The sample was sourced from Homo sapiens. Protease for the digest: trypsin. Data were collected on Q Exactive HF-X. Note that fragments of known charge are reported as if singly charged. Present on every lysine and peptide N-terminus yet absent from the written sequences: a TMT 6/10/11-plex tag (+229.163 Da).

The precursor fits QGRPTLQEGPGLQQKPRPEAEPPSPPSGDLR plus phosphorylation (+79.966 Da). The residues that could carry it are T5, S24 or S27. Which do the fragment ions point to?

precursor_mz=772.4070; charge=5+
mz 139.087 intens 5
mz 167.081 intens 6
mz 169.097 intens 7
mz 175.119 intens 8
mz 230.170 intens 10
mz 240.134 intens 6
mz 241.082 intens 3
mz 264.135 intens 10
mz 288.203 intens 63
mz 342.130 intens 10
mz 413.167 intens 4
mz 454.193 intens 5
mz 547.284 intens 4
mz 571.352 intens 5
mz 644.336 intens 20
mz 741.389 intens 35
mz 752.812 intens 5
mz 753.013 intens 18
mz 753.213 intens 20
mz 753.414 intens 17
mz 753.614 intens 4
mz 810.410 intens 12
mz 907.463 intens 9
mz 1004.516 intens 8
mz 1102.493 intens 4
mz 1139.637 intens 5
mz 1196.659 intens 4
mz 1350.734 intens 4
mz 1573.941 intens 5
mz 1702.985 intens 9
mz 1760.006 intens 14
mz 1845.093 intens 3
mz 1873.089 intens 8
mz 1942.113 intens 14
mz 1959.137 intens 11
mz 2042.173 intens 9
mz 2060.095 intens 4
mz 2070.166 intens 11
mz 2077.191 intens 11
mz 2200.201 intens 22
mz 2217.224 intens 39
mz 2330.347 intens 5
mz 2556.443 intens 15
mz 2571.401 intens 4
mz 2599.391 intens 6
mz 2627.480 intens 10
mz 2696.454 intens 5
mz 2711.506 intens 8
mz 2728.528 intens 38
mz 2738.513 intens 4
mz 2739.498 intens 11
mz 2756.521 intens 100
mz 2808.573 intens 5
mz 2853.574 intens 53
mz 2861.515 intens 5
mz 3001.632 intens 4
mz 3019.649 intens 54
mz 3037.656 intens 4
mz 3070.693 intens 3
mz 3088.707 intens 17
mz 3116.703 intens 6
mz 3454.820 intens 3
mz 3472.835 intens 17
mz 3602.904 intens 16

The site that agrees with y5 at 547.284, y6 at 644.336 and y7 at 741.389 is S24 and not S27. Modification at S24 explains b19 at 2556.443, b21 at 2756.521 and b22 at 2853.574; modification at T5 does not. The site is S24: QGRPTLQEGPGLQQKPRPEAEPPS[Phospho]PPSGDLR.

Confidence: 0.99
Fragment assignments: y1 175.119, whole tag 230.170, y2 288.203, int(PPSGD) 454.193, y5 547.284, b3 571.352, y6 644.336, y7 741.389, p-H3PO4(5+) 752.812, p-H3PO4(5+) iso1 753.013, p-H3PO4(5+) iso2 753.213, p-H3PO4(5+) iso3 753.414, y8-H3PO4 810.410, y9-H3PO4 907.463, y10-H3PO4 1004.516, y10 1102.493, b8 1139.637, b9 1196.659, b11 1350.734, b15 2077.191, b17 2330.347, b19 2556.443, b20 2627.480, a21 2728.528, b21-H2O 2738.513, b21-NH3 2739.498, b21 2756.521, b22 2853.574, b24-H3PO4 3019.649, b25-H3PO4 3116.703, b29-H3PO4 3472.835